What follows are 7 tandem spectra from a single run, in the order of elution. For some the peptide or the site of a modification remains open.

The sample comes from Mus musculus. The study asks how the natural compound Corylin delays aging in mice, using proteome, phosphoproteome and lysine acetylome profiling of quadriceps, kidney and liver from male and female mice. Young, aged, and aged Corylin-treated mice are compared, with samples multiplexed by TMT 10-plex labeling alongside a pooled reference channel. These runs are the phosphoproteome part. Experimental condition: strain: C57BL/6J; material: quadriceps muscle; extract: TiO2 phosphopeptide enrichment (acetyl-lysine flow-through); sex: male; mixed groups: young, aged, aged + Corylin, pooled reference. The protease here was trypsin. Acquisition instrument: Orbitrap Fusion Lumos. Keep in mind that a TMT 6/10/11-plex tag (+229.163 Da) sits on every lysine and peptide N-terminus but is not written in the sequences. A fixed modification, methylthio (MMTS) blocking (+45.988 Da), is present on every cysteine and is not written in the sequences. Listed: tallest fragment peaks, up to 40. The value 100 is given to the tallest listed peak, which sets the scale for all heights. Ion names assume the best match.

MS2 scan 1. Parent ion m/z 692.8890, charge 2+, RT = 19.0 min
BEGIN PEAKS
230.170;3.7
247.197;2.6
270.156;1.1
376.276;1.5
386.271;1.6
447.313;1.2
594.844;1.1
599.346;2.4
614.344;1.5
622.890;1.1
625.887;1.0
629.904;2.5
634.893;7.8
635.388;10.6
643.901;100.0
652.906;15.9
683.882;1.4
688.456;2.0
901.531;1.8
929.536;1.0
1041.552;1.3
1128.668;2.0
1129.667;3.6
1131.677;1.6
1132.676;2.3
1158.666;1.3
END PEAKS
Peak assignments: cleaved tag = 230.170, y1 = 376.276, b1 = 386.271, y2 = 447.313, b4-H3PO4 = 599.346, parent-H3PO4²⁺ = 643.901, parent-H2O²⁺ = 683.882, y4 = 688.456, y7-H3PO4 = 901.531
Best match: RSGS[+79.9663]IQAK
Confidence: 65%
Also possible: RS[+79.9663]GSIQAK (prob. 35%)
These differ only in where the modification sits.
Taxon: Mus musculus

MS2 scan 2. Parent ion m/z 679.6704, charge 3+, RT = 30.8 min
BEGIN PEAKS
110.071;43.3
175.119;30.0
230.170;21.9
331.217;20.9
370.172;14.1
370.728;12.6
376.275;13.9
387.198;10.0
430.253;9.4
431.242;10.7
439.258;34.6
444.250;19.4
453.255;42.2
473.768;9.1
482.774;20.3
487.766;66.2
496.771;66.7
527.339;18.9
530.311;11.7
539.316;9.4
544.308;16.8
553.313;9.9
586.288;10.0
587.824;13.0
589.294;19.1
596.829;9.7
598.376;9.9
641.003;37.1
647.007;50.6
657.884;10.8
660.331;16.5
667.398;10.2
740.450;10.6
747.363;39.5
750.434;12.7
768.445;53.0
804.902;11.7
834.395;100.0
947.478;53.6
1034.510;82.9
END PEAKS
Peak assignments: immonium H = 110.071, y1 = 175.119, cleaved tag = 230.170, b1 = 331.217, y3-NH3 = 370.172, y3 = 387.198, b7-H3PO4²⁺ = 453.255, b8-H3PO4²⁺ = 496.771, b3 = 527.339, b9-H3PO4²⁺ = 553.313, y11²⁺ = 586.288, y5 = 589.294, b10-H3PO4²⁺ = 596.829, b4 = 598.376, parent-H3PO4³⁺ = 647.007, y6 = 660.331, b5-H3PO4 = 667.398, y7 = 747.363, b6-H3PO4 = 768.445, y16-H3PO4²⁺ = 804.902, y8 = 834.395, y9 = 947.478, y10 = 1034.510
Best match: TPVAS[+79.9663]THSISSATTPDR
Confidence: 80%
Also possible: TPVAST[+79.9663]HSISSATTPDR (prob. 20%)
These differ only in where the modification sits.
Taxon: Mus musculus

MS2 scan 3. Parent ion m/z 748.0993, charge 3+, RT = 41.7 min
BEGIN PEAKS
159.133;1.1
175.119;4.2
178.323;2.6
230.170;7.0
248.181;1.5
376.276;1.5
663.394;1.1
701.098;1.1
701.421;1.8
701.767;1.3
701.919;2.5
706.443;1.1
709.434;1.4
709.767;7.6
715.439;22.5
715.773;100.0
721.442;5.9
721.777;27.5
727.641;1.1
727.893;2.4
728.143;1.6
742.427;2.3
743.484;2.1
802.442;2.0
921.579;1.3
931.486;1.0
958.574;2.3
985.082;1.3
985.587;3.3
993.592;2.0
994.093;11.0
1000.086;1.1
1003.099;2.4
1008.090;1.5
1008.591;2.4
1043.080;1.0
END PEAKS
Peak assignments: y1 = 175.119, cleaved tag = 230.170, y10²⁺ = 701.421, y10²⁺ iso1 = 701.919, parent-H3PO4³⁺ = 715.439, parent-NH3³⁺ = 742.427, b3-H3PO4 = 743.484, y7 = 802.442, y8 = 931.486, b12-H3PO4²⁺ = 985.587
Best match: SKS[+79.9663]LKEGLTVQER
Confidence: 50%
Also possible: S[+79.9663]KSLKEGLTVQER (prob. 40%)
These differ only in where the modification sits.

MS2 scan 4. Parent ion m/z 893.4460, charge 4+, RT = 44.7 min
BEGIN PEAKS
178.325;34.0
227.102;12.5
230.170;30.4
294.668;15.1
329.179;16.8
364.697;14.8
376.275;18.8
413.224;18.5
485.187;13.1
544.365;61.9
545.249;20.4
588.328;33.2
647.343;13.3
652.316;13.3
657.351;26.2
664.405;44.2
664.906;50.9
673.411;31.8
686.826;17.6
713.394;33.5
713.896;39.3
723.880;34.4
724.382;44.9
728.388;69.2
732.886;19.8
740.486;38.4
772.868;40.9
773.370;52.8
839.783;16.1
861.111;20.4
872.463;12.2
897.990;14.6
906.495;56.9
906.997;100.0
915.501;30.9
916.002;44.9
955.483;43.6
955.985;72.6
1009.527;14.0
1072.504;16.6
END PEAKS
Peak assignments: internal-PE = 227.102, cleaved tag = 230.170, b3²⁺ = 294.668, b4-H3PO4²⁺ = 329.179, b5-H3PO4²⁺ = 364.697, y1 = 376.275, b6-H3PO4²⁺ = 413.224, internal-PEEE = 485.187, y3 = 544.365, b8-H2O²⁺ = 545.249, b3 = 588.328, b10²⁺ = 652.316, b4-H3PO4 = 657.351, y11-H3PO4²⁺ = 664.405, y11-H3PO4²⁺ iso1 = 664.906, b11-H2O²⁺ = 686.826, y11²⁺ = 713.394, y11²⁺ iso1 = 713.896, b5-H3PO4 = 728.388, b13-H3PO4²⁺ = 732.886, y5 = 740.486, b13-H2O²⁺ = 772.868, b13-H2O²⁺ iso1 = 773.370, y15-H3PO4²⁺ = 906.495, y15-H3PO4²⁺ iso1 = 906.997, y15²⁺ = 955.483, y15²⁺ iso1 = 955.985, b8-H3PO4 = 1009.527
Best match: RSDS[+79.9663]APPSPVSATVPEEEPPAPRS[+79.9663]PVPAK
Confidence: 80%
Also possible: nothing close

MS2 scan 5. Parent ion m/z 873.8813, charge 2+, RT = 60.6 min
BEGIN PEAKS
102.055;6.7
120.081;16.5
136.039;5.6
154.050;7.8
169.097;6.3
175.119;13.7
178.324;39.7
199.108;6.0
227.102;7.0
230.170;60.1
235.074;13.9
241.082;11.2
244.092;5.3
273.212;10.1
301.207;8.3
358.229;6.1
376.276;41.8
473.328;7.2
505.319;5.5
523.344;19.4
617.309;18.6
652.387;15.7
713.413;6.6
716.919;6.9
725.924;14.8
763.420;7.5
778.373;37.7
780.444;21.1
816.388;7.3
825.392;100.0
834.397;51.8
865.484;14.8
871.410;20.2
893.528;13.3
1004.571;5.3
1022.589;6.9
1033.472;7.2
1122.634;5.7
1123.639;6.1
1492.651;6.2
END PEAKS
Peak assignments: immonium F = 120.081, y1 = 175.119, cleaved tag = 230.170, a1 = 273.212, b1 = 301.207, b2 = 358.229, b5 = 617.309, y6 = 778.373, b8-H3PO4 = 871.410
Best match: AGSGDQGS[+79.9663]PPCFLR
Confidence: 90%
Also possible: nothing close
Matched intensity: 28% | Taxon: Mus musculus

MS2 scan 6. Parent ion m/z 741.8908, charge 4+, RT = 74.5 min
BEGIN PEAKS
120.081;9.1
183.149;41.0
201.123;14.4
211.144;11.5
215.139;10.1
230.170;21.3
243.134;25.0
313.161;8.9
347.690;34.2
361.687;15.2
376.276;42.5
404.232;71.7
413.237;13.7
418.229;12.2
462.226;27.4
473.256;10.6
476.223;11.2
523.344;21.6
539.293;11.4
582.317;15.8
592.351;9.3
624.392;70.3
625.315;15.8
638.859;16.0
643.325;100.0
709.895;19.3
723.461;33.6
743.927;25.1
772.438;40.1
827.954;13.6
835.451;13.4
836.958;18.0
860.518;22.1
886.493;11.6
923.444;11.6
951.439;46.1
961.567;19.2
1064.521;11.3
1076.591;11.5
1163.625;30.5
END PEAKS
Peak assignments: immonium F = 120.081, internal-PI-CO = 183.149, internal-LS = 201.123, internal-PI = 211.144, internal-IE-CO = 215.139, cleaved tag = 230.170, internal-IE = 243.134, y1 = 376.276, b2 = 473.256, y2 = 523.344, y8²⁺ = 582.317, y3 = 624.392, y9²⁺ = 638.859, b4-H3PO4 = 643.325, y4 = 723.461, y11²⁺ = 743.927, y12²⁺ = 772.438, y13-H2O²⁺ = 827.954, y13²⁺ = 836.958, y5 = 860.518, y14²⁺ = 886.493, a6 = 923.444, b6 = 951.439, y6 = 961.567, b7 = 1064.521, y7 = 1076.591, y8 = 1163.625
Best match: DQST[+79.9663]PIIEVEGPLLSDTHVTFK
Confidence: 70%
Also possible: DQS[+79.9663]TPIIEVEGPLLSDTHVTFK (prob. 25%)
These differ only in where the modification sits.
Taxon: Mus musculus

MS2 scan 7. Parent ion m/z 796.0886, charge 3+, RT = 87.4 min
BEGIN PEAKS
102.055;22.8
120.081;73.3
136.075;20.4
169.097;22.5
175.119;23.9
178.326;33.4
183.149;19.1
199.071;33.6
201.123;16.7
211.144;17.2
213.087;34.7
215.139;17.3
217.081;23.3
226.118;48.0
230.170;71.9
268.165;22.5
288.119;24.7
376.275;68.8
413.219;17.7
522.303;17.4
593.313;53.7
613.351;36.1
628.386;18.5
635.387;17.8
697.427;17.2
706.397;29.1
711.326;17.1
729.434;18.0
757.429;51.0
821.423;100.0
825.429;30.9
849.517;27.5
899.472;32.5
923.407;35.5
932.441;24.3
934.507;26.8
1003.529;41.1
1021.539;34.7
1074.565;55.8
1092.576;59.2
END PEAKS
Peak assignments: immonium E = 102.055, immonium F = 120.081, y1 = 175.119, cleaved tag = 230.170, internal-ASE = 288.119, y4 = 522.303, b4-H3PO4 = 613.351, y5 = 635.387, b4 = 711.326, b6-H3PO4 = 825.429, y7 = 849.517, b6 = 923.407
Best match: SLS[+79.9663]NPDIASETLTLLSFLR
Confidence: 80%
Also possible: S[+79.9663]LSNPDIASETLTLLSFLR (prob. 10%)
These differ only in where the modification sits.
Taxon: Mus musculus